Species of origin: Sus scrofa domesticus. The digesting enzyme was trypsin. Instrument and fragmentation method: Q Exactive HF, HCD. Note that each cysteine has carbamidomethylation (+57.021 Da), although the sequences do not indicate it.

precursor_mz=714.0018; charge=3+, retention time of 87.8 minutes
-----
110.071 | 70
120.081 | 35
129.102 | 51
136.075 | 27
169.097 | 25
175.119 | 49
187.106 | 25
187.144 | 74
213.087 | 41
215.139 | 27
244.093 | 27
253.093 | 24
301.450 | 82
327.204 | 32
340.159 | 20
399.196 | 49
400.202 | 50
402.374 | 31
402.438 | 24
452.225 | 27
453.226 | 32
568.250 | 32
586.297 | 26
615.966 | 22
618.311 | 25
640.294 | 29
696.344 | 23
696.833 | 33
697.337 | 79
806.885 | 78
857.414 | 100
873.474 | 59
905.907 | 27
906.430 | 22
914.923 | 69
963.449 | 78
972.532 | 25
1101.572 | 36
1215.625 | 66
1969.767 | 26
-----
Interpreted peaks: 175.12 y1 +R; 640.29 y10^2; 696.83 y11^2 +I; 806.89 y13^2 +GY; 857.41 y14^2 +T; 914.92 y15^2 +D; 963.45 y16^2 +P; 905.91 y15-18^2; 187.11 a2; 136.08 imm Y
Leading candidate: VDPDTGYINYDRLEENAR, very likely
Matched intensity: 31%
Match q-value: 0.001
Precursor neutral mass: 2138.984 Da